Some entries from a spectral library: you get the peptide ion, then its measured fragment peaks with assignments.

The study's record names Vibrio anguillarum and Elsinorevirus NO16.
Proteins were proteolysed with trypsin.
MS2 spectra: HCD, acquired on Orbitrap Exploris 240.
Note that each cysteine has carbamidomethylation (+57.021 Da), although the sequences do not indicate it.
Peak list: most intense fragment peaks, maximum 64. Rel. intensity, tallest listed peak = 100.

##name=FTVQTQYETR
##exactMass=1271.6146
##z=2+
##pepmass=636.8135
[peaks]
	101.0709 , 16 = imm(Q)
	112.0872 , 5 = imm(R-NH3)
	113.8368 , 3
	117.1023 , 12
	120.0806 , 82 = imm(F)
	120.0907 , 5
	143.1177 , 6
	159.0913 , 3
	171.1123 , 6
	173.1282 , 31 = internal TV-CO
	175.1188 , 23 = y1
	176.1066 , 47
	183.1133 , 4 = internal TV-H2O
	185.0933 , 3
	186.0914 , 5
	200.1403 , 4 = internal VQ-CO
	201.1226 , 9 = internal TV
	211.1076 , 7
	212.1011 , 4 = internal QT-H2O
	221.1277 , 58 = a2
	228.1338 , 15 = internal VQ
	230.1143 , 11 = internal QT
	231.1124 , 60 = b2-H2O
	249.1228 , 39 = b2
	250.1229 , 4
	254.1504 , 5
	259.1397 , 5 = y2-NH3
	272.1658 , 4
	276.1668 , 33 = y2
	329.1799 , 8 = internal TVQ
	330.1801 , 17 = b3-H2O
	340.1623 , 5
	341.1461 , 7
	363.2185 , 6
	365.2166 , 4
	405.2101 , 13 = y3
	445.2113 , 5
	445.7037 , 6
	454.2169 , 13 = y7-H2O^2
	472.2845 , 15
	486.7164 , 3
	551.2520 , 4
	568.2728 , 27 = y4
	571.3559 , 7
	630.9739 , 3
	672.4017 , 13
	679.3112 , 7
	696.3257 , 30 = y5
	743.4438 , 7
	753.3534 , 5
	779.3746 , 6 = y6-H2O
	797.3776 , 100 = y6
	842.5060 , 5
	907.4285 , 14 = y7-H2O
	908.4122 , 35 = y7-NH3
	925.4362 , 94 = y7
	980.4753 , 5
	989.4684 , 5
	1007.4927 , 4
	1024.5057 , 65 = y8
	1025.4915 , 15
	1108.5355 , 4 = y9-NH3
	1125.5553 , 14 = y9
	1203.4204 , 4
Est. probability: 0.99